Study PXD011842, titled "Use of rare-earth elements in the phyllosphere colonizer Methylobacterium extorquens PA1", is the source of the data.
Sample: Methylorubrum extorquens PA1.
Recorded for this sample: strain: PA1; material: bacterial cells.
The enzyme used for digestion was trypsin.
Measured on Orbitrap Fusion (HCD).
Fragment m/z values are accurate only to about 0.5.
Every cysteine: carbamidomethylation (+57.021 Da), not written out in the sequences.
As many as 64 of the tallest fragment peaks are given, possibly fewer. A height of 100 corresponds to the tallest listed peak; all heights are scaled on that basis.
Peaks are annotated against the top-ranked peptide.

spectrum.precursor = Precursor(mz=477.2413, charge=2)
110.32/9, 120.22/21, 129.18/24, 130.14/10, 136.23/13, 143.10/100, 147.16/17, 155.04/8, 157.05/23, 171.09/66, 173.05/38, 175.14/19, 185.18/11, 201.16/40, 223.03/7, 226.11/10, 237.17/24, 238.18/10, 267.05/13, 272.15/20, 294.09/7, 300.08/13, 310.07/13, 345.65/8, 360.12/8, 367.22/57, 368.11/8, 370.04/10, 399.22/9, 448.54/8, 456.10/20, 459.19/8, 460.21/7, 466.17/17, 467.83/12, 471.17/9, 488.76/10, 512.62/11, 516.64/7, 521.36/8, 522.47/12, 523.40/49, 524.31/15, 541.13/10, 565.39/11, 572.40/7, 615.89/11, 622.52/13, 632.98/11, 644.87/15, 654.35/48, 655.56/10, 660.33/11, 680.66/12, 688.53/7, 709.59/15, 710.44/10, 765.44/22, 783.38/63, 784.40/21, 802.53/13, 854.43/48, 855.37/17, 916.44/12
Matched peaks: y1 +K = 147.16, y2 +Y = 310.07, y3 +G = 367.22, y4 +V = 466.17, y5 +G = 523.40, y6 +M = 654.35, y7 +E = 783.38, y8 +A = 854.43, b2 +VA = 171.09, b3 +E = 300.08, y1-H2O = 129.18, a2 = 143.10, a3 = 272.15, immonium Y = 136.23, y3 13C = 368.11, y5 13C = 524.31, y7 13C = 784.40, y8 13C = 855.37
Peptide call: VAEMGVGYK
Confidence: 99%
Mods: none; Formula: C42H68N10O13S; Calculated mass: 952.4688 Da; Error: -0.8 ppm; Share of listed intensity explained: 51%; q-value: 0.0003